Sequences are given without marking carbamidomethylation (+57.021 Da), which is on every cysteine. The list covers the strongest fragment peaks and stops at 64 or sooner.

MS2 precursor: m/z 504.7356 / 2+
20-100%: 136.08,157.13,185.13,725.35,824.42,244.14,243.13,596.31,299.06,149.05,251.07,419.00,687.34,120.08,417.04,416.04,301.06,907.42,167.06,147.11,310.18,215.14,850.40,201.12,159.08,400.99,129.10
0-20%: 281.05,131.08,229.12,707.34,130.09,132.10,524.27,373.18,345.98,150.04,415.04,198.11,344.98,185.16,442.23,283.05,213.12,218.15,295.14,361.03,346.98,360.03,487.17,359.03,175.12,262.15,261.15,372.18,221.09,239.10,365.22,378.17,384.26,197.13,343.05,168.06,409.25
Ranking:
1. TGYYDVYK (0.99)
Modified residues: none | Molecular formula: C48H65N9O15 | Precursor mass error: -3.3 ppm | Intensity explained: 22% | Backbone bonds with an ion: 7 of 7 | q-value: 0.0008 | Protein: probable leucine aminopeptidase 2 (lap2, Q2ULM2) | Organism: Aspergillus oryzae
Ion assignments: 136.08 (immonium Y), 687.34 (y5), 907.42 (y7), 147.11 (y1), 310.18 (y2), 850.40 (y6), 159.08 (b2), 129.10 (y1-H2O), 131.08 (a2), 130.09 (y1-NH3), 524.27 (y4), 378.17 (internal YDV), 409.25 (y3)
Probable second peptide in the scan: ALVEGSSFAK/2 at m/z 504.77, with 185.13 (b2), 218.15 (y2), 365.22 (y3), 596.31 (y6), 725.35 (y7), 824.42 (y8)

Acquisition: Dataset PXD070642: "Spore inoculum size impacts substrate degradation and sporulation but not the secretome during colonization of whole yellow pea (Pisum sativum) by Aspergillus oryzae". Species listed for the study: Lathyrus oleraceus and Aspergillus oryzae RIB40. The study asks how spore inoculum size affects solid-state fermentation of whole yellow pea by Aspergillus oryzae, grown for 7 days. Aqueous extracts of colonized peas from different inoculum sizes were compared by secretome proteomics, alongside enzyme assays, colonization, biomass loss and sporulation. Sample conditions: material: aqueous extract of colonized pea; time: 7 days; medium: whole yellow pea (solid-state fermentation). The peptides come from proteins digested with trypsin. The peptides were measured on Orbitrap Exploris 480.